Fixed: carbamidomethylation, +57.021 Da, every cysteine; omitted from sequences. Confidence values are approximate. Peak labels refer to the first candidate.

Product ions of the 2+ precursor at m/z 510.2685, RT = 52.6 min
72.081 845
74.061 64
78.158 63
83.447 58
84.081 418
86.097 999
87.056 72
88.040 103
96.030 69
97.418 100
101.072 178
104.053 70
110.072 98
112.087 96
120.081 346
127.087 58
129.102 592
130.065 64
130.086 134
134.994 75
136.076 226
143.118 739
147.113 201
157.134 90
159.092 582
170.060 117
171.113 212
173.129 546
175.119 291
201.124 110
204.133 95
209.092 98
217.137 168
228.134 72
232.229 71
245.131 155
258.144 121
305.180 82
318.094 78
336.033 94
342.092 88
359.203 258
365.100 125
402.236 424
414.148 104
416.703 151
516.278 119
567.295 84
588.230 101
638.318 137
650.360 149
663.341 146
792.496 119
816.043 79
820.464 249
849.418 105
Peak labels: 147.113 -> y1 +K, 204.133 -> y2 +G, 305.180 -> y3 +T, 402.236 -> y4 +P, 516.278 -> y5 +N, 663.341 -> y6 +F, 849.418 -> y7 +W, 171.113 -> b2 +AV, 129.102 -> y1-H2O, 130.086 -> y1-NH3, 416.703 -> y7-NH3 2+, 143.118 -> a2, 72.081 -> imm. V, 74.061 -> imm. T, 84.081 -> imm. K-NH3, 87.056 -> imm. N, 120.081 -> imm. F, 159.092 -> imm. W
Rank 1: AVWFNPTGK
ID confidence: 0.99
Modified residues: none | Bonds covered: 7 of 8 | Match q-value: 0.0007 | Observed mass: 1018.522 Da

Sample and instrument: Digest: trypsin. The mass spectrometer used was Q Exactive, with HCD as the fragmentation method.